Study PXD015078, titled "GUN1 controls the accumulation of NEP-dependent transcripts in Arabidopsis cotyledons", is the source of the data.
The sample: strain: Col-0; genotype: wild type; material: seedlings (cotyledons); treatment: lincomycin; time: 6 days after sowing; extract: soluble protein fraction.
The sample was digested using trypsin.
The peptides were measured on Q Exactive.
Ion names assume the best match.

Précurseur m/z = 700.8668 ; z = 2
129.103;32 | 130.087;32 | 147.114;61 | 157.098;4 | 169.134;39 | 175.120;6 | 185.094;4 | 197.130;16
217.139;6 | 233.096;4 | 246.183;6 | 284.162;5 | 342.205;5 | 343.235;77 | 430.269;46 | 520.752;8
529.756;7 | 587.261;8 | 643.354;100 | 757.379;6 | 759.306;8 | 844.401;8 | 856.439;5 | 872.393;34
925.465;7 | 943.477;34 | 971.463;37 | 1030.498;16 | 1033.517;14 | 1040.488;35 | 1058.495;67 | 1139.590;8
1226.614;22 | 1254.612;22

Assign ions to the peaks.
{"147.114": "y1 +K", "246.183": "y2 +V", "343.235": "y3 +P", "430.269": "y4 +S", "643.354": "y11 2+", "587.261": "b4", "759.306": "b6 +DG", "872.393": "b7 +I", "971.463": "b8 +V", "1058.495": "b9 +S", "529.756": "b9 2+", "1254.612": "b11 +PV", "129.103": "y1-H2O", "130.087": "y1-NH3", "1040.488": "b9-H2O", "520.752": "b9-H2O 2+", "844.401": "a7", "1030.498": "a9", "157.098": "internal SP-CO", "169.134": "internal PV-CO", "185.094": "internal SP", "197.130": "internal PV", "284.162": "internal VSP"}

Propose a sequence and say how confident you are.
DWREDGIVSPVK, probability 99%

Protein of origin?
Thiol protease aleurain-like (At3g45310, Q8RWQ9), residues 146 to 157 (not unique: other genes encoding it, 6).